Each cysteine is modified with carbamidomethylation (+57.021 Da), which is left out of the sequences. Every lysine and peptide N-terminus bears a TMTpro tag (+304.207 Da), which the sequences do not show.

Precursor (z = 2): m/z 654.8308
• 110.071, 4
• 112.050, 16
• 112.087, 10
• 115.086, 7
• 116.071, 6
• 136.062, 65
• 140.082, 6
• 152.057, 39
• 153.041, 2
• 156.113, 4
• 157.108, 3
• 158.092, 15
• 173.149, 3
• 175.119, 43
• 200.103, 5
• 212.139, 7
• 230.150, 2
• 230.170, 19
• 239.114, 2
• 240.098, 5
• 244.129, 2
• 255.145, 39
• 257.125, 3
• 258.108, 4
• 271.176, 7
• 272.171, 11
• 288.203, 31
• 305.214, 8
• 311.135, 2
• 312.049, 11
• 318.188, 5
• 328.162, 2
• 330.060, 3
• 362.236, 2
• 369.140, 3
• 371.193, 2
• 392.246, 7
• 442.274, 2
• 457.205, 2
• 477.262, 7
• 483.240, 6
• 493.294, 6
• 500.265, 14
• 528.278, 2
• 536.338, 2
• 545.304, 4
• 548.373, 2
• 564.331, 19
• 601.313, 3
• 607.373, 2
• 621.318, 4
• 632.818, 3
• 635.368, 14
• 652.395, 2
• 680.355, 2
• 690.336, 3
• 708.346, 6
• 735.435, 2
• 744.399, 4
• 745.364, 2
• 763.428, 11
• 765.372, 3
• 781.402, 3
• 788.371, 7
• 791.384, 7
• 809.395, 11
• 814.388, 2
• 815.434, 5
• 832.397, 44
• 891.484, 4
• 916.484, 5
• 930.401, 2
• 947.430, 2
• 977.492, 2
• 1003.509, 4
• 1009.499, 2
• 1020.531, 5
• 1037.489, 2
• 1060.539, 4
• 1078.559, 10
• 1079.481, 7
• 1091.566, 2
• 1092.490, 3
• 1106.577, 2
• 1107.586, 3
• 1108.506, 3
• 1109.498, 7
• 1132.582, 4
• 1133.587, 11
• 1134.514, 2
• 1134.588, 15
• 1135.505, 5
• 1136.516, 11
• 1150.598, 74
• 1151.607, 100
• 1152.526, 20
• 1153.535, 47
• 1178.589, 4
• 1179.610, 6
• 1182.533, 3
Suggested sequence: GDSGSTPMPR (confidence 99%)
Modifications: only the fixed ones | Molecular formula: C47[13C]7H90N14[15N]2O19S | Precursor mass error: +0.5 ppm | Backbone bonds with an ion: 8 of 9 | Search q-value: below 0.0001 | Protein match: Mitoguardin 2 (MIGA2, Q7L4E1) | Location: 201-210 | Species: Homo sapiens | Order not fixed by the main ion series: P7-M8
Fragment matches:
m/z 112.087: immonium R-NH3
m/z 157.108: y1-H2O
m/z 158.092: y1-NH3
m/z 175.119: y1
m/z 255.145: y2-NH3
m/z 272.171: y2
m/z 305.214: intact tag
m/z 362.236: b1
m/z 477.262: b2
m/z 483.240: y4-NH3
m/z 500.265: y4
m/z 601.313: y5
m/z 621.318: b4
m/z 680.355: a5
m/z 690.336: b5-H2O
m/z 708.346: b5
m/z 745.364: y7
m/z 781.402: a6
m/z 791.384: b6-H2O
m/z 809.395: b6
m/z 814.388: y8-H2O
m/z 832.397: y8
m/z 930.401: y9-NH3
m/z 947.430: y9
m/z 1009.499: a8
m/z 1037.489: b8

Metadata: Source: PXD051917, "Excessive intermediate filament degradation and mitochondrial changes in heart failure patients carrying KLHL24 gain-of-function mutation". Species of origin: Homo sapiens. Peptides were generated by digestion with trypsin. MS/MS on Orbitrap Exploris 480, fragmentation by HCD.